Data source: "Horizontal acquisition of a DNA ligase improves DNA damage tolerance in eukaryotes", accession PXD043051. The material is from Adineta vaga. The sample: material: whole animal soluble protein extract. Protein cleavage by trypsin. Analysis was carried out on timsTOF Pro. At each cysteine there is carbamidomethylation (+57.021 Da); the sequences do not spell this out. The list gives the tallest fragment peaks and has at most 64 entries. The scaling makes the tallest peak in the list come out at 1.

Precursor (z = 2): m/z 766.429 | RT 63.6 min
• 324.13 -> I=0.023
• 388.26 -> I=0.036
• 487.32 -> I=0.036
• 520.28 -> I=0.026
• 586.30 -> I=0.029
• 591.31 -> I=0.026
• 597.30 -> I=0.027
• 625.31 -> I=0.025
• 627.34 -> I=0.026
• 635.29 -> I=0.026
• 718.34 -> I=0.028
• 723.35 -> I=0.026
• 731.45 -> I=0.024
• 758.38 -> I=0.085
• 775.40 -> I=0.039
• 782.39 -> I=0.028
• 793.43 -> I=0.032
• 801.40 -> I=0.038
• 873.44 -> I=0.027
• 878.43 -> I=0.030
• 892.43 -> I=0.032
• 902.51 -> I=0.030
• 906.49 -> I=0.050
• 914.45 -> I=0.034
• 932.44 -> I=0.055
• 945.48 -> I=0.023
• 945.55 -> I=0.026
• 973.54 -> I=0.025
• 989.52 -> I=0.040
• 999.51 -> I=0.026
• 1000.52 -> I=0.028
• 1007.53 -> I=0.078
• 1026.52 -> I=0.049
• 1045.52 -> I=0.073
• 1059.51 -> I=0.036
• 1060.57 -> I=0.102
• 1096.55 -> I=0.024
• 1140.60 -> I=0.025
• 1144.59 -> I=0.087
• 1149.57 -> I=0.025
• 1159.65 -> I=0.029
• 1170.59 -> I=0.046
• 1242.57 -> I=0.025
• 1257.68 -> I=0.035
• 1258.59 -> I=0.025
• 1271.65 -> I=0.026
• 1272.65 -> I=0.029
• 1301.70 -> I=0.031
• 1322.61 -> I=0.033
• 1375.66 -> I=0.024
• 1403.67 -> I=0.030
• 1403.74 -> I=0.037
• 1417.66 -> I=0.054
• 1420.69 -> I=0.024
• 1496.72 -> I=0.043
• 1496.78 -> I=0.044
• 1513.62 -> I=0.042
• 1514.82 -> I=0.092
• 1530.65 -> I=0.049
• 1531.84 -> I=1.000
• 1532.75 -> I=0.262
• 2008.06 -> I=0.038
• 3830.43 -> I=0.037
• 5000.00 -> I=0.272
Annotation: 388.26 -> y3 | 487.32 -> y4 | 731.45 -> y6 | 945.55 -> y8 | 1060.57 -> y9 | 1403.74 -> y12 | 801.40 -> b7 | 932.44 -> b8 | 1045.52 -> b9 | 1144.59 -> b10 | 1257.68 -> b11 | 1531.84 -> p
Best hit: KTEIDDVMIVLQK
Chance of being right: 0.99
Residues whose order the peaks leave open: T2-I4, D6-V7, Q12-K13